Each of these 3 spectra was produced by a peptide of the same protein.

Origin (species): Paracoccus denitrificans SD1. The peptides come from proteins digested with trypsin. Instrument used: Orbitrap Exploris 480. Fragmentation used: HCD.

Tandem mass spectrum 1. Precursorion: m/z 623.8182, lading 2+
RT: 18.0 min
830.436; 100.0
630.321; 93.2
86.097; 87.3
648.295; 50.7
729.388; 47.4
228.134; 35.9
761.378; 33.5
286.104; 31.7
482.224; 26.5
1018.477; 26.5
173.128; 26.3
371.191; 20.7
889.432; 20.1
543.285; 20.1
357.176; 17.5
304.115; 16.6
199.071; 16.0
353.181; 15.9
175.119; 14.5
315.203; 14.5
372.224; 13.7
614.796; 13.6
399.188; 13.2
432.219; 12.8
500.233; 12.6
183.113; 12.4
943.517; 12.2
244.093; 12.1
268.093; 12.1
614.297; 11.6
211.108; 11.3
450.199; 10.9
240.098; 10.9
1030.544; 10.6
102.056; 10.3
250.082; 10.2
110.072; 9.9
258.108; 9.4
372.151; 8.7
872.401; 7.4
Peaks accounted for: 315.203 [y(3)]; 372.224 [y(4)]; 543.285 [y(7)]; 630.321 [y(8)]; 729.388 [y(9)]; 830.436 [y(10)]; 943.517 [y(11)]; 1030.544 [y(12)]; 304.115 [b(3)]; 199.071 [b(2)-18]; 286.104 [b(3)-18]; 399.188 [b(4)-18]; 500.233 [b(5)-18]; 102.056 [a(1)]; 86.097 [imm. L/I]
Proposed peptide: ESSITVSGGGGPAK
Probability: 99%

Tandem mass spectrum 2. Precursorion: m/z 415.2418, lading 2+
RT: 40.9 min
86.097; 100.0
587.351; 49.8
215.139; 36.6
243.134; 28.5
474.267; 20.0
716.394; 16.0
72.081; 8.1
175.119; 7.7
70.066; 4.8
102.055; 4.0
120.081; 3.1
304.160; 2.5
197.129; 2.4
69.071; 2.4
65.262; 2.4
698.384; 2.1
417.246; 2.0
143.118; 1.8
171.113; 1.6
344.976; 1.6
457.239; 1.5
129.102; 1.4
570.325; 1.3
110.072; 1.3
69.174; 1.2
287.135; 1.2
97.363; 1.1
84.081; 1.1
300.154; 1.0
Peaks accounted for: 175.119 [y(1)]; 304.160 [y(2)]; 417.246 [y(3)]; 474.267 [y(4)]; 587.351 [y(5)]; 716.394 [y(6)]; 243.134 [b(2)]; 287.135 [y(2)-17]; 457.239 [y(4)-17]; 570.325 [y(5)-17]; 698.384 [y(6)-18]; 215.139 [a(2)]; 143.118 [internal-LG-28]; 171.113 [internal-LG]; 300.154 [internal-ELG]; 86.097 [imm. L/I]; 102.055 [imm. E]
Proposed peptide: IELGLER
Probability: 99%

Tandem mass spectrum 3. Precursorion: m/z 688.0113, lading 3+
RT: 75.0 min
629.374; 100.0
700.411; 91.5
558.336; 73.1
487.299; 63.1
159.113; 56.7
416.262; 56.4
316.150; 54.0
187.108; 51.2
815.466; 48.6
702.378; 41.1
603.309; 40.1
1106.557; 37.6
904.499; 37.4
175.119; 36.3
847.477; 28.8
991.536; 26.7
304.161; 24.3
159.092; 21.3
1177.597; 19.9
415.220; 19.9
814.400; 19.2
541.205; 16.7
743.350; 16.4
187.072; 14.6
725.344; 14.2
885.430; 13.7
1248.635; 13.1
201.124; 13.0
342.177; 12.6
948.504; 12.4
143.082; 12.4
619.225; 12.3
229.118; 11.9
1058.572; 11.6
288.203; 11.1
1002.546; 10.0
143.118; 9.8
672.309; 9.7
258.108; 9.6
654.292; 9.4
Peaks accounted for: 175.119 [y(1)]; 288.203 [y(2)]; 416.262 [y(4)]; 487.299 [y(5)]; 558.336 [y(6)]; 629.374 [y(7)]; 700.411 [y(8)]; 847.477 [y(9)]; 904.499 [y(10)]; 991.536 [y(11)]; 1106.557 [y(12)]; 1177.597 [y(13)]; 1248.635 [y(14)]; 187.108 [b(2)]; 316.150 [b(3)]; 415.220 [b(4)]; 743.350 [b(8)]; 814.400 [b(9)]; 885.430 [b(10)]; 725.344 [b(8)-18]; 159.113 [a(2)]; 143.082 [internal-AA]; 187.072 [internal-AD]; 201.124 [internal-VE-28]; 229.118 [internal-VE]; 258.108 [internal-EAG]
Proposed peptide: SVEVEAGAAAADSGFAAAAGALR
Probability: 99%

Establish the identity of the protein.
TonB-dependent receptor (Pden_2610, A1B5A3).

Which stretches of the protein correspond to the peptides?
ESSITVSGGGGPAK (75-88), SVEVEAGAAAADSGFAAAAGALR (129-151), IELGLER (240-246).

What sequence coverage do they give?
Residues covered: 44; residues in the protein: 665; coverage: 7%.